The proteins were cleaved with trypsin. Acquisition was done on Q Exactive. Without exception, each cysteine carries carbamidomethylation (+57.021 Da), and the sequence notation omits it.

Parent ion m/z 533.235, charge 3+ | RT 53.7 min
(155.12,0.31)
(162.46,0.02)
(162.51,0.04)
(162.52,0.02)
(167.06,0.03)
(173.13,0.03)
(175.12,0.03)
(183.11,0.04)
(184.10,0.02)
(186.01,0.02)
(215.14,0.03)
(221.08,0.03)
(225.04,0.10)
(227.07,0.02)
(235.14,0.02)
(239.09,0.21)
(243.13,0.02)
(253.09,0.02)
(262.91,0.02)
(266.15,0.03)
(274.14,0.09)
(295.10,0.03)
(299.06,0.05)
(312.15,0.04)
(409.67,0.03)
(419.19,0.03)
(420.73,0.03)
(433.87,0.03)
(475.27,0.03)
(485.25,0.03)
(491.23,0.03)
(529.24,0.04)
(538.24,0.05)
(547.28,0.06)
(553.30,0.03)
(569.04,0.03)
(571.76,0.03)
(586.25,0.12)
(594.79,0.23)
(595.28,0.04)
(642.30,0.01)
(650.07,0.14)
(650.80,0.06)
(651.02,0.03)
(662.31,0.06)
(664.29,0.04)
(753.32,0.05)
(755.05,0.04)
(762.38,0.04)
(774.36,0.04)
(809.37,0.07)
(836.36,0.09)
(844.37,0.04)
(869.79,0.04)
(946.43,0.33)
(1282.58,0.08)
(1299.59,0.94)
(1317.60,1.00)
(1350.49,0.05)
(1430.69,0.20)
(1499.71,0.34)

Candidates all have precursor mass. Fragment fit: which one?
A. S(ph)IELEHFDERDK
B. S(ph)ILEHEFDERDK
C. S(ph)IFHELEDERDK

A
b and y ion matches: 9 for A, 7 for B and 5 for C.

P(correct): 99%
What each peak is: 183.11 -> b2-H3PO4, 215.14 -> int IE-CO, 243.13 -> int IE, 253.09 -> a2, 274.14 -> y4^2, 312.15 -> b3-H3PO4, 529.24 -> y8-H2O^2, 538.24 -> y8^2, 547.28 -> y4, 594.79 -> y9^2, 650.80 -> y10-NH3^2, 662.31 -> y5, 809.37 -> y6, 946.43 -> y7, 1299.59 -> y10-H2O, 1317.60 -> y10, 1430.69 -> y11